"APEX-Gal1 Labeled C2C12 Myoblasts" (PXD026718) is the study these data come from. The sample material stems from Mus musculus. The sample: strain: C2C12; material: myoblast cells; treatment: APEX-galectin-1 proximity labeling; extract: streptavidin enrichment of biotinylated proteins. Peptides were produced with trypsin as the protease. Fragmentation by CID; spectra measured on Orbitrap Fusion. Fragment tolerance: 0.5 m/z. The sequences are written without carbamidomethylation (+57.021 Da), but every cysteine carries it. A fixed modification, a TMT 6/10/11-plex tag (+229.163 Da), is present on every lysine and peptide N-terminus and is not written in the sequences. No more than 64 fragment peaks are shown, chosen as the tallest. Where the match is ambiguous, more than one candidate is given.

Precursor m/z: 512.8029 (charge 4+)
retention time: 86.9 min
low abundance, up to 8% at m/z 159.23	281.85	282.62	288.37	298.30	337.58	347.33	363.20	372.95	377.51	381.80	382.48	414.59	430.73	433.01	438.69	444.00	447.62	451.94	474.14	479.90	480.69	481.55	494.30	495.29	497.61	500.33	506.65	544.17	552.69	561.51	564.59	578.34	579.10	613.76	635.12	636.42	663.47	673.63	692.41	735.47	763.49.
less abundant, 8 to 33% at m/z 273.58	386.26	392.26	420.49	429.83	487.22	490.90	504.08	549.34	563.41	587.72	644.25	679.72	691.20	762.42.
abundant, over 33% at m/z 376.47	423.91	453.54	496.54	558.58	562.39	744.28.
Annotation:
b9+++	496.54
b8+++	453.54
b9++	744.28
y1	376.47
y2	562.39
b10+++	558.58
b8++	679.72
b6+++	392.26
y3	691.20
b7++	644.25
y2 isotope	563.41
y4	762.42
b6++	587.72
y1 isotope	377.51
y4 isotope	763.49
Imm-W	159.23
Suggested sequence: KSFHQSLAEWK
Confidence: almost certain, 99%
PTMs: only the fixed ones | Chemical formula: C87[13C]12H153N20[15N]3O23 | Bond coverage: 5 of 10 | Protein match: Sodium/potassium-transporting ATPase subunit beta-3 (Atp1b3, P97370) | Organism: Mus musculus | Measured neutral mass: 2047.182 Da | Order not shown by the fragments: K1-S6